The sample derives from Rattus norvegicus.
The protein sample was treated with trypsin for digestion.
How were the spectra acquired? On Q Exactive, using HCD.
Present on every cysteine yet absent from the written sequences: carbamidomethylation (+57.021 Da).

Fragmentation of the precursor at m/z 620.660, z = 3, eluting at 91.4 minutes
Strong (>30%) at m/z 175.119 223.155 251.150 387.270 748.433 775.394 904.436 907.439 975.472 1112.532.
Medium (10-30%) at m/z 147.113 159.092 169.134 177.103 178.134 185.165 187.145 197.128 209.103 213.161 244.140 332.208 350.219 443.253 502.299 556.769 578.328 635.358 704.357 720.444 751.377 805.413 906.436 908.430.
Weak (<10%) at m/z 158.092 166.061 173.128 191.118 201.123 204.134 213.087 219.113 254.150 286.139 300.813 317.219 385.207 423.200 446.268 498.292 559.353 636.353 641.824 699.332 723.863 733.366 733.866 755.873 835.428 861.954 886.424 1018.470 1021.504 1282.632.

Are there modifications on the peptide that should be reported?
No, none.

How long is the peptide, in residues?
Peptide length = 17 residues.

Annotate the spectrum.
175.119: y1 +R, 387.270: y3 +LV, 502.299: y4 +D, 704.357: y6 +SD, 775.394: y7 +A, 904.436: y8 +E, 975.472: y9 +A, 1112.532: y10 +H, 556.769: y10²⁺, 1282.632: y12 +GL, 641.824: y12²⁺, 699.332: y13²⁺ +D, 755.873: y14²⁺ +I, 805.413: y15²⁺ +V, 861.954: y16²⁺ +L, 251.150: b2 +HL, 350.219: b3 +V, 578.328: b5 +ID, 748.433: b7 +GL, 443.253: b8²⁺ +H, 158.092: y1-NH3, 886.424: y8-H2O, 332.208: b3-H2O, 223.155: a2, 720.444: a7, 185.165: internal LV-CO, 209.103: internal HA, 213.161: internal LV, 286.139: internal IDG, 385.207: internal VIDG, 423.200: internal DGLH

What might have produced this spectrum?
HLVIDGLHAEASDDLVR
Assignment confidence: secure, 99%

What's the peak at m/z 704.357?
That's y6 at m/z 704.357, in other words the last 6 residues (SDDLVR), charge 1+.

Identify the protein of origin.
Mitochondrial intermediate peptidase (Mipep, Q01992), residues 246 to 262.